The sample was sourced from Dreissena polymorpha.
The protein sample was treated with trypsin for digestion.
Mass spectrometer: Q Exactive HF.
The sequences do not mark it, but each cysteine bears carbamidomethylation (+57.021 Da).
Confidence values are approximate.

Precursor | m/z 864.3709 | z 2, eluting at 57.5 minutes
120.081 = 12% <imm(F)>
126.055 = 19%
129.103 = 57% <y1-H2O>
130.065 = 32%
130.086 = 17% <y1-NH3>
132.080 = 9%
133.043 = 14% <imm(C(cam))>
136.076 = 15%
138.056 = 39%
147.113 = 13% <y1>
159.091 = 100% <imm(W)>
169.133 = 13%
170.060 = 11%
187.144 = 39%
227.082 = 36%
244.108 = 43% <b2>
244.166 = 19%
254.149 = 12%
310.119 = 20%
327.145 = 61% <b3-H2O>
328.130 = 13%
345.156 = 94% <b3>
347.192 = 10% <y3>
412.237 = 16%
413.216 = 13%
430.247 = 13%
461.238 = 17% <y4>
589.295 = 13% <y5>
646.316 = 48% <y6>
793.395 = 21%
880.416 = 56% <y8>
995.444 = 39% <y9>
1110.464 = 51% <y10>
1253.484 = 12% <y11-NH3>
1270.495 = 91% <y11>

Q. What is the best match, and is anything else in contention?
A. WGTICDDSFGQNEAK (99%)

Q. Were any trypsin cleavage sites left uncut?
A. The peptide contains none.

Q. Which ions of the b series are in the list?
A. b2 and b3.

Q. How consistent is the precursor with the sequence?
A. The computed m/z is 864.3701; the error is therefore +0.9 ppm.